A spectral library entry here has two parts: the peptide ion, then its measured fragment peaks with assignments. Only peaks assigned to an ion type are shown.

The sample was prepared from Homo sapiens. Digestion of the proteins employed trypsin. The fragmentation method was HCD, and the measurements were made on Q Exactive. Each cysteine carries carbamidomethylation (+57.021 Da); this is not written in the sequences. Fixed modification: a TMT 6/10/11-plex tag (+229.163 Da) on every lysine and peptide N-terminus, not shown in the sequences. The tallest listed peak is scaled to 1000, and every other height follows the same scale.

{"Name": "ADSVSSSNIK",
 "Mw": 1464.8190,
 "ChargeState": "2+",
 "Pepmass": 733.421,
 "ms2": [[230.170,1000,"whole tag"],[273.212,39,"a1"],[301.208,90,"b1"],[376.276,496,"y1"],[416.235,417,"b2"],[475.271,55,"a3"],[489.360,53,"y2"],[503.267,211,"b3"],[574.340,143,"a4"],[602.335,181,"b4"],[603.402,41,"y3"],[724.409,80,"precursor-18^2+"],[758.389,50,"b6-18"],[776.398,69,"b6"],[863.430,65,"b7"],[864.500,184,"y6"],[963.567,80,"y7"],[977.476,296,"b8"],[1050.601,160,"y8"],[1165.625,61,"y9"]]}
Estimated probability: 90%

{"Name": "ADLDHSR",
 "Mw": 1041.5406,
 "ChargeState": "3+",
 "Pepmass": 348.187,
 "ms2": [[158.092,71,"y1-17"],[175.119,262,"y1"],[191.104,42,"y3-18^2+"],[200.109,182,"y3^2+"],[225.098,76,"internal HS"],[230.170,592,"whole tag"],[244.140,19,"y2-18"],[245.124,61,"y2-17"],[248.616,45,"y4-18^2+"],[253.093,78,"internal DH"],[262.151,454,"y2"],[273.212,149,"a1"],[301.208,351,"b1"],[314.164,21,"y5^2+"],[381.199,43,"y3-18"],[399.210,288,"y3"],[416.234,1000,"b2"],[496.226,50,"y4-18"],[501.323,42,"a3"],[514.237,136,"y4"],[529.318,71,"b3"],[644.344,198,"b4"],[742.348,20,"y6"]]}
Estimated probability: 99%